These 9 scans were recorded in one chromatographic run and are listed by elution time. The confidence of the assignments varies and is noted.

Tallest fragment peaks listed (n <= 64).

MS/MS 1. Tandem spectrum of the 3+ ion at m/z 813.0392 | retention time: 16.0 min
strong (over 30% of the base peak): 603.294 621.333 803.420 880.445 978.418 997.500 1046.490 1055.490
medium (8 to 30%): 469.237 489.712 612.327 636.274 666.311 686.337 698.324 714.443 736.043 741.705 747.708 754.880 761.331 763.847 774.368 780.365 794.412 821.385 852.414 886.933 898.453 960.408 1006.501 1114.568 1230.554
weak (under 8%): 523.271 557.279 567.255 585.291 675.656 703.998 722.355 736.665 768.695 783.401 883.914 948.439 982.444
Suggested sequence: TKPTQAAGPSS(ph)PQKPPT(ph)PEETK (60%); TKPTQAAGPS(ph)SPQKPPT(ph)PEETK (20%); TKPT(ph)QAAGPSSPQKPPT(ph)PEETK (5%)
Same sequence; the site is what is uncertain.
Fragment ions, taking the likeliest candidate: int PTQAA (469.237), y8 2+ (489.712), y5-H2O (585.291), y5 (603.294), b13 2+ (666.311), y6-H3PO4 (686.337), parent-H3PO4 3+ (780.365), y7-H3PO4 (783.401), y15-H3PO4 2+ (821.385), y8-H3PO4 (880.445), y8-H2O (960.408), y8 (978.418), b20-H3PO4 2+ (1046.490), y20-H3PO4 2+ (1055.490)

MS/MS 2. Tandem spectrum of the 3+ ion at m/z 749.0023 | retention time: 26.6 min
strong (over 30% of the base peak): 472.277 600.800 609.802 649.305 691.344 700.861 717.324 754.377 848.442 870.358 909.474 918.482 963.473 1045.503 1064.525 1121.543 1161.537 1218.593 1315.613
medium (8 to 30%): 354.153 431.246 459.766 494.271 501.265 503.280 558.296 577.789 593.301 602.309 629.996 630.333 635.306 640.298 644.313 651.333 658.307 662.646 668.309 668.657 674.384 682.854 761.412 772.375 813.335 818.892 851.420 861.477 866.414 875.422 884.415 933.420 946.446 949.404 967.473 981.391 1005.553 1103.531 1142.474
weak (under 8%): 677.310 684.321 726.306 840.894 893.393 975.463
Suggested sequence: GSS(ph)PSIRPIQGSQGSSS(ph)PVEK (75%); GSS(ph)PSIRPIQGSQGSS(ph)SPVEK (10%); GS(ph)SPSIRPIQGSQGSSS(ph)PVEK (10%)
Same sequence; the site is what is uncertain.
Fragment ions, taking the likeliest candidate: y4 (472.277), b10-H3PO4 2+ (503.280), y6 (726.306), y8-H3PO4 (772.375), y7 (813.335), y15 2+ (818.892), y16-H2O 2+ (866.414), y8 (870.358), y16 2+ (875.422), y18-H3PO4 2+ (918.482), y18 2+ (967.473), b9 (975.463), y9-NH3 (981.391), b10-H3PO4 (1005.553), y20-H3PO4 2+ (1045.503), b10 (1103.531), y11 (1142.474)

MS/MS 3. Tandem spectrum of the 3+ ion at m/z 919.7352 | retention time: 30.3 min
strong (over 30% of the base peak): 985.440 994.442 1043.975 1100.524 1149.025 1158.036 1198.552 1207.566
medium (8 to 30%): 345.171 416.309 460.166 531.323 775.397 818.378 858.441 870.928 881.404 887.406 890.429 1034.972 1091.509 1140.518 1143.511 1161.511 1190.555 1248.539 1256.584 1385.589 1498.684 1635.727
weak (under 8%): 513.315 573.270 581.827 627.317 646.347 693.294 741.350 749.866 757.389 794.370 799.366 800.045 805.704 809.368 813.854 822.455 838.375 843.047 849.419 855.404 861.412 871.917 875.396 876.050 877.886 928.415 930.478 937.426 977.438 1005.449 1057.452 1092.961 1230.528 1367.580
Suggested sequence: NMVDLVNTHHLHSSS(ph)DDEDDRLK (65%); NMVDLVNTHHLHSS(ph)SDDEDDRLK (30%)
Same sequence; the site is what is uncertain.
Fragment ions, taking the likeliest candidate: y4-H2O (513.315), y4 (531.323), b5 (573.270), y5 (646.347), y12-H3PO4 2+ (693.294), b13-NH3 2+ (741.350), b13 2+ (749.866), y6-H2O (757.389), y6 (775.397), y14-H3PO4 2+ (818.378), y7 (890.429), y16-H3PO4 2+ (937.426), y17-H3PO4 2+ (994.442), y8 (1005.449), y18-H3PO4 2+ (1043.975), y18 2+ (1092.961), y19-H3PO4 2+ (1100.524), y19-H2O 2+ (1140.518), y20-H3PO4 2+ (1158.036), y10-H3PO4 (1161.511), y21-H3PO4 2+ (1207.566), y11-H3PO4 (1248.539), y12-H3PO4 (1385.589), y13-H3PO4 (1498.684), y14-H3PO4 (1635.727)

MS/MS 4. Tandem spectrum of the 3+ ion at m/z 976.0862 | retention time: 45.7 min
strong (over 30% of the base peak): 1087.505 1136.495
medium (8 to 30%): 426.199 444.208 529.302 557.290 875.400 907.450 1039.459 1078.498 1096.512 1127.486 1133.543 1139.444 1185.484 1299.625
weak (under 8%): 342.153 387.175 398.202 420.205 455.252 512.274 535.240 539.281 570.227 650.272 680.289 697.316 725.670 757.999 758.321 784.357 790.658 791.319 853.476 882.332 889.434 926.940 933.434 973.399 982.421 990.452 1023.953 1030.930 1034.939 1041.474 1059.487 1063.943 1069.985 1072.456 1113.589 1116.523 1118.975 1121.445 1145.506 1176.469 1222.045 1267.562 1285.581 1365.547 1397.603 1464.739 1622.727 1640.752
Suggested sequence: TGDLGIPPNPEDRS(ph)PS(ph)PEPIYNSEGK (90%)
PTMs: phosphorylation on S14 and phosphorylation on S16; Residues the ladder does not order: T1-G5, P7-S14, P15-S16, P17-E18, P19-I20, Y21-N22, S23-K26
Fragment ions: y4 (420.205), b5-H2O (426.199), b5 (444.208), b6-H2O (539.281), b6 (557.290), int PPNPED (650.272), y6-NH3 (680.289), y6 (697.316), y8-H2O (889.434), y8 (907.450), y17-H3PO4 2+ (982.421), y10-NH3 (1116.523), y10 (1133.543), y20-H3PO4 2+ (1136.495), y20-H2O 2+ (1176.469), y20 2+ (1185.484), y12-H3PO4 (1299.625), y12 (1397.603), y14-H3PO4 (1622.727)

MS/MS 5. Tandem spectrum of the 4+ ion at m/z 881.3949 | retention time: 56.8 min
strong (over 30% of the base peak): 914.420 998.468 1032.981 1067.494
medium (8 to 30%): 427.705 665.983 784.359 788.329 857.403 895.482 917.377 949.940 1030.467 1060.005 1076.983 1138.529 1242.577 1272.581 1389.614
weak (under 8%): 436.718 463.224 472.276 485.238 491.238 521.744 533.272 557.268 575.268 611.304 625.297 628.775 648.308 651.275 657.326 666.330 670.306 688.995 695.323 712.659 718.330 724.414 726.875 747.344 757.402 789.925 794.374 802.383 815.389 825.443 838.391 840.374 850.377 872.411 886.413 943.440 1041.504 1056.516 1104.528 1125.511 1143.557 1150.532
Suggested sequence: STAPSAAASASASAAASS(ph)PAGGGAEALELLEHC(cam)GVC(cam)R (65%); STAPSAAASAS(ph)ASAAASSPAGGGAEALELLEHC(cam)GVC(cam)R (10%); STAPSAAASASAS(ph)AAASSPAGGGAEALELLEHC(cam)GVC(cam)R (10%)
Same sequence; the site is what is uncertain.
Fragment ions, taking the likeliest candidate: int PSAAAS (485.238), y4 (491.238), y5 (651.275), b8 (657.326), y19 3+ (665.983), y13-H2O 2+ (784.359), y6 (788.329), b10 (815.389), y15 2+ (857.403), y17 2+ (914.420), y7 (917.377), y18 2+ (949.940), y19 2+ (998.468), y8 (1030.467), y20-H3PO4 2+ (1032.981), y9-H2O (1125.511), y9 (1143.557), y10 (1272.581)

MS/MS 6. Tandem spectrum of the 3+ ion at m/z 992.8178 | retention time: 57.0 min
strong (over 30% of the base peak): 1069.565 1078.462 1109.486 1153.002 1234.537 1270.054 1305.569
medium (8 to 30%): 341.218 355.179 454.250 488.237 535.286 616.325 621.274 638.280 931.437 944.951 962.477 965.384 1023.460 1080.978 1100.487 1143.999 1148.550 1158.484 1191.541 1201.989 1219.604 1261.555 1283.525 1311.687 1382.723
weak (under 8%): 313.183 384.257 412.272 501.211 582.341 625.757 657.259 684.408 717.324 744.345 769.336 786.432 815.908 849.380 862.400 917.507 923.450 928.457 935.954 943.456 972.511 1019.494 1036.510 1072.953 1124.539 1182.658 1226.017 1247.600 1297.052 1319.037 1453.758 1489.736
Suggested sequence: FHDTSS(ph)PLLISGTSAAELPWAVKPEDK (65%); FHDTS(ph)SPLLISGTSAAELPWAVKPEDK (30%)
Same sequence; the site is what is uncertain.
Fragment ions, taking the likeliest candidate: y4 (488.237), b4 (501.211), y9 2+ (535.286), int PWAVK (582.341), y5 (616.325), b6-H3PO4 (657.259), y7 (786.432), b8 (965.384), y8 (972.511), y9 (1069.565), b9 (1078.462), y10 (1182.658), b10 (1191.541), y11 (1311.687), y12 (1382.723), y13 (1453.758)

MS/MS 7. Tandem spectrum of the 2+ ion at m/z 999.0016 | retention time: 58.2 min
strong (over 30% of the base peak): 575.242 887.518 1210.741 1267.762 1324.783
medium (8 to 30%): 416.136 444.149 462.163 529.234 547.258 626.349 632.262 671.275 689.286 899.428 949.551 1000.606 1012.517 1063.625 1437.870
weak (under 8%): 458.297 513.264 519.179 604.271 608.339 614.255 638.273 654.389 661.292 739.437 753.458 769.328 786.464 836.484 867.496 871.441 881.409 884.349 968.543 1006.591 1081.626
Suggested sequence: GS(ph)YGDLGGPIITTQVTIPK (90%)
PTMs: phosphorylation on S2; Residues the ladder does not order: G1-D5, P9-I10, T13-V15, T16-K19
Fragment ions: y4 (458.297), b5-H3PO4 (462.163), b6-H3PO4 (575.242), b7-H3PO4 (632.262), b8-H3PO4 (689.286), y7 (786.464), y8 (887.518), b10-H3PO4 (899.428), y9 (1000.606), b11-H3PO4 (1012.517), y11 (1210.741), y12 (1267.762), y13 (1324.783), y14 (1437.870)

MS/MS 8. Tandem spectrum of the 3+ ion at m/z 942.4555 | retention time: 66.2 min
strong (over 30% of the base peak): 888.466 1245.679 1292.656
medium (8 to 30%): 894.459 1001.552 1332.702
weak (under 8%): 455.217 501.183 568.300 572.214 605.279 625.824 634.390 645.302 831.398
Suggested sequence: VSTTTDSPVS(ph)PAQAASPFIPLDELSSK (30%); VSTTTDS(ph)PVSPAQAASPFIPLDELSSK (25%)
Same sequence; the site is what is uncertain.
Fragment ions, taking the likeliest candidate: int PLDE (455.217), int PLDEL (568.300), b6 (605.279), y8 (888.466), y9 (1001.552), y11 (1245.679), y12 (1332.702)

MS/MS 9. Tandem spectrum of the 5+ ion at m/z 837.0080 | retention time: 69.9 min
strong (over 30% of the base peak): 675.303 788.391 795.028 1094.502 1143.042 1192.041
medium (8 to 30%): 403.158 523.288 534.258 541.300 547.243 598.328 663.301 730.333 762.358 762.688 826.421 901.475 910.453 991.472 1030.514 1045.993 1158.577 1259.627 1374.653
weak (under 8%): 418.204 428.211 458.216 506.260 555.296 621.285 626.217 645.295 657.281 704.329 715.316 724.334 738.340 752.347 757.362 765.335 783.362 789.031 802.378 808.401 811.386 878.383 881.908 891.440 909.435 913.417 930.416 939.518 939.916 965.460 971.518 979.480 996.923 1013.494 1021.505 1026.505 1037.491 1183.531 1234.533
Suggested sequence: EALNIIGDISTSTVSTPVPPPVDDTWLQSASSHS(ph)PTPQR (80%)
Fragment ions: b4 (428.211), int PPPVD (506.260), b5-H2O (523.288), b5 (541.300), y5 (598.328), y19 3+ (730.333), y13 2+ (738.340), y20 3+ (762.688), y6 (765.335), y21 3+ (795.028), b8 (826.421), y15 2+ (881.908), y8-H3PO4 (891.440), y16-H2O 2+ (930.416), b9 (939.518), y17 2+ (996.923), y19-H3PO4 2+ (1045.993), y21-H3PO4 2+ (1143.042), y21-NH3 2+ (1183.531), y21 2+ (1192.041), y11 (1234.533)

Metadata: This sample is of Homo sapiens origin. Sample details: strain: P31/FUJ; material: acute myeloid leukaemia cell line cells; health: acute myeloid leukaemia; extract: phosphopeptide enrichment (TiO2). The digestion used trypsin. MS/MS acquired on Q Exactive.